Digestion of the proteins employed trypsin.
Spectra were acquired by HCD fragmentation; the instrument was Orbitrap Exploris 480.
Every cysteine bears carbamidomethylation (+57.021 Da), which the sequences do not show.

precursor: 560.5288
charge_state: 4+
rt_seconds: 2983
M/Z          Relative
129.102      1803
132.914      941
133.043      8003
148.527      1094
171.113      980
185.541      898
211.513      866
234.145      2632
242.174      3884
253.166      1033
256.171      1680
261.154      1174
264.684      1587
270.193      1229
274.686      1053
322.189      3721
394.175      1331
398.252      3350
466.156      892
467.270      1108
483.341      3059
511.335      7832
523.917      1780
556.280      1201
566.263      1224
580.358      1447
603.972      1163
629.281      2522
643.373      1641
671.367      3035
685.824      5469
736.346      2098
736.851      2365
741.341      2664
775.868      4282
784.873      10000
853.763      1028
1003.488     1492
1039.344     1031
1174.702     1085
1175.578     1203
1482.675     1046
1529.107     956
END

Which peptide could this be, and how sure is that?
{"LRQLCPTLYRQEDATCSK": 0.99}

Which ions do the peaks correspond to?
m/z 129.102: y1-18
m/z 133.043: C(cam) immonium
m/z 234.145: y2
m/z 253.166: b2-17
m/z 256.171: b4^2
m/z 270.193: b2
m/z 394.175: y3
m/z 398.252: b3
m/z 483.341: a4
m/z 511.335: b4
m/z 566.263: y5
m/z 629.281: y10^2
m/z 643.373: a5
m/z 671.367: b5
m/z 685.824: y11^2
m/z 736.346: y12^2
m/z 736.851: y12^2 M+1
m/z 775.868: y13-18^2
m/z 784.873: y13^2
m/z 1003.488: b16^2

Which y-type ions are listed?
y2, y3, y5, y10, y11, y12 and y13.

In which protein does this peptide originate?
Nuclear pore complex protein Nup154 (LOC113504413, A0A7E5WNZ7), residues 830 to 847.